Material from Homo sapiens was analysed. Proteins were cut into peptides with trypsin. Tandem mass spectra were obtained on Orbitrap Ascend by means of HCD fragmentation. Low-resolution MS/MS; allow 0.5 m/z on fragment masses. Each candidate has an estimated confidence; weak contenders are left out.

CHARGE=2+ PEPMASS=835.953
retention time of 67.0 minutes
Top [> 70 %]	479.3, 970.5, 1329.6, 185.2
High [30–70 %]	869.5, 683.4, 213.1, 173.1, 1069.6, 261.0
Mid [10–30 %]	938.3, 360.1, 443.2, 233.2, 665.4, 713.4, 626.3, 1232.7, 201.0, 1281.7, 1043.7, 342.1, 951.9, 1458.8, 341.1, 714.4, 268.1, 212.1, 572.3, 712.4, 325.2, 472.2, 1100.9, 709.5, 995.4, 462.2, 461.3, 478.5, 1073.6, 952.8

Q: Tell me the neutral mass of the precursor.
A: M = (m/z − 1.00728) × 2 = 1669.891 Da.

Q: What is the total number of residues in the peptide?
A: Residues: 14.

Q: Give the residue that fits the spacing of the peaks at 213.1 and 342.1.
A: The spacing of 129.0 matches glutamate (E), whose residue mass is 129.0.

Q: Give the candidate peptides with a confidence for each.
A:
1. IVEPYVTWGFPNLK(+8) (very high, 99%)

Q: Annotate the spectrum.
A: a2 (185.2), b2 (213.1), y2 (268.1), b3-17 (325.2), b3 (342.1), y4-18 (461.3), y4-17 (462.2), y4 (479.3), y5 (626.3), y6-18 or y11^2 (665.4), y6 (683.4), y7 (869.5), y8 (970.5), y9 (1069.6), y10 (1232.7), y11 (1329.6), y12 (1458.8)

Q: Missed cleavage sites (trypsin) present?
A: It has none.

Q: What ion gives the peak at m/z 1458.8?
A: The annotation at m/z 1458.8 is y12, which stands for the last 12 residues (EPYVTWGFPNLK), charge 1+.

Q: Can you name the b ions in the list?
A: b2 and b3.

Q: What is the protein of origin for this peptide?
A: Ribosomal protein uL30-like (RPL7L1, Q6DKI1), residues 142 to 155.